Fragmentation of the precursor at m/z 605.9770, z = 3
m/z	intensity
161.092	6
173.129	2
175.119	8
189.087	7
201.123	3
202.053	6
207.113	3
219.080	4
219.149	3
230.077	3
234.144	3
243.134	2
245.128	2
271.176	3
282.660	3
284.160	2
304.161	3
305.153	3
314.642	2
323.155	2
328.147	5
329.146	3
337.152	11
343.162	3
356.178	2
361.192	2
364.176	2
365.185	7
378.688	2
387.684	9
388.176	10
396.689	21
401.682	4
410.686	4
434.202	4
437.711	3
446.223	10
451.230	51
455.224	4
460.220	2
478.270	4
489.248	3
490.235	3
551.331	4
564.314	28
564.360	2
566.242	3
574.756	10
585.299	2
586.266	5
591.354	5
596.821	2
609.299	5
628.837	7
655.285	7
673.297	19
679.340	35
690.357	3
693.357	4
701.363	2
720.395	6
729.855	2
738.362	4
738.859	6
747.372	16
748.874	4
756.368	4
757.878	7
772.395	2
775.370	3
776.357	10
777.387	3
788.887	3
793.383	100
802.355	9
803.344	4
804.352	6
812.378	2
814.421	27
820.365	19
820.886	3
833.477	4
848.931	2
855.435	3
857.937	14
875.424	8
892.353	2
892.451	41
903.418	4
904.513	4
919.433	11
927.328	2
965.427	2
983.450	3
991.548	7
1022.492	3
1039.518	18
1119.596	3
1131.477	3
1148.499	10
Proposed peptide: TSLEEHQSALELIMSK (99%)
Modified residues: none | Chemical formula: C77H130N20O28S | Monoisotopic mass: 1814.9084 Da | Precursor error: +0.4 ppm | From protein: FGFR1 oncogene partner 2 (FGFR1OP2, Q9NVK5) | Position in protein: 88-103 | Precursor neutral mass: 1814.909 Da | Order not fixed by the main ion series: S15-K16
Peak labels:
161.09	a(2)
189.09	b(2)
234.14	y(2)
284.16	b(3)-H2O
365.19	y(3)
478.27	y(4)
591.35	y(5)
628.84	y(11)++
693.36	y(12)++
720.40	y(6)
748.87	y(13)-H2O++
757.88	y(13)++
814.42	y(14)++
833.48	y(7)
848.93	y(15)-H2O++
857.94	y(15)++
904.51	y(8)
965.43	b(9)-H2O
983.45	b(9)
991.55	y(9)
1119.60	y(10)

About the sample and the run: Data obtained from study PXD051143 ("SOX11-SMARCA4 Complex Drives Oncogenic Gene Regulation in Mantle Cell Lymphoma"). Organism(s): Homo sapiens. Conditions of this sample: strain: JVM2; material: nuclear protein extract; genotype: BioID2 only (control); treatment: doxycycline 0.1 ug/mL and biotin 50 uM; time: 24 h; extract: streptavidin pull-down of biotinylated proteins. Protease: trypsin. Which instrument and fragmentation? Orbitrap Fusion Lumos and HCD.